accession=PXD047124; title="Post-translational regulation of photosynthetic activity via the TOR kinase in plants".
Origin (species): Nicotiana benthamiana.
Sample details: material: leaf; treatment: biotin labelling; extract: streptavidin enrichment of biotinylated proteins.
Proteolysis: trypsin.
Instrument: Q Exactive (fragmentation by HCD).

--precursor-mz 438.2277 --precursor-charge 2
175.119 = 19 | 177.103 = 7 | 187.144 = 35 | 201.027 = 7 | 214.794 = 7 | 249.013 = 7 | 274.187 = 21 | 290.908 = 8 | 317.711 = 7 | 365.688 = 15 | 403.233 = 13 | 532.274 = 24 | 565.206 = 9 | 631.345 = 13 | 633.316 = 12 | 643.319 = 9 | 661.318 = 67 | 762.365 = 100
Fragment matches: y1 at 175.119, y2 at 274.187, y3 at 403.233, y4 at 532.274, y5 at 661.318, y6 at 762.365, a2 at 187.144
Putative peptide: ITEEEVR
Match confidence: confident
Runners-up: nothing close
PTMs: none | Molecular formula: C36H62N10O15 | Mass error: +1.4 ppm | Share of listed intensity explained: 74% | Bonds covered: 6 of 6 | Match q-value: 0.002 | Neutral mass: 874.441 Da